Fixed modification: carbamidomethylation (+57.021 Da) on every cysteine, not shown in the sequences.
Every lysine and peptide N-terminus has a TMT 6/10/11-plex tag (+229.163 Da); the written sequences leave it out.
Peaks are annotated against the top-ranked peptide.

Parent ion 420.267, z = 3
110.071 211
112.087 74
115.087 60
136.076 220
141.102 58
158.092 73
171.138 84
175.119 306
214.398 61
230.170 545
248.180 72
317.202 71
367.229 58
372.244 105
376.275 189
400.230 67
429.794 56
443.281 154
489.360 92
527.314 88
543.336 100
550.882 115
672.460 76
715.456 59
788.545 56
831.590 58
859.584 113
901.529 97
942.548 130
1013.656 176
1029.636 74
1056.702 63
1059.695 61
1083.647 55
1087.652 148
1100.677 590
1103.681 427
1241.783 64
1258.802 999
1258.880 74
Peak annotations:
y1 +K 376.275
y2 +L 489.360
y4 +PE 715.456
b1 +S 317.202
b3-NH3 527.314
R-NH3 immonium 112.087
cleaved tag 230.170
Putative peptide: SARPELK
Chance of being right: 90%
Formula: C50[13C]8H101N13[15N]2O15 | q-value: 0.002 | Organism: Homo sapiens | Measured neutral mass: 1257.779 Da

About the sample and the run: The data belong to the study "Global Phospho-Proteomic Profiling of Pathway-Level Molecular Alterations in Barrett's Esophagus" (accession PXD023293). Sampled organism(s): Homo sapiens. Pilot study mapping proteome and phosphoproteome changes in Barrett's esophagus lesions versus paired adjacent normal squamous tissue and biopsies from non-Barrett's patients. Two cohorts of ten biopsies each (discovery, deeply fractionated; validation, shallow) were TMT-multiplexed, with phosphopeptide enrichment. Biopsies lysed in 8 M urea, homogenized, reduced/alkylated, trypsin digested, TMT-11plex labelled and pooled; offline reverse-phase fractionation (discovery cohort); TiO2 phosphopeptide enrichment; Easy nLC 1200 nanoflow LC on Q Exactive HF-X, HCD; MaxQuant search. Conditions of this sample: material: esophageal biopsy; multiplexed: Barrett's esophagus, paired adjacent normal and non-Barrett's control biopsies. Digestion enzyme: trypsin. Mass spectrometer used: Q Exactive HF-X. Note that fragments of known charge are reported as if singly charged.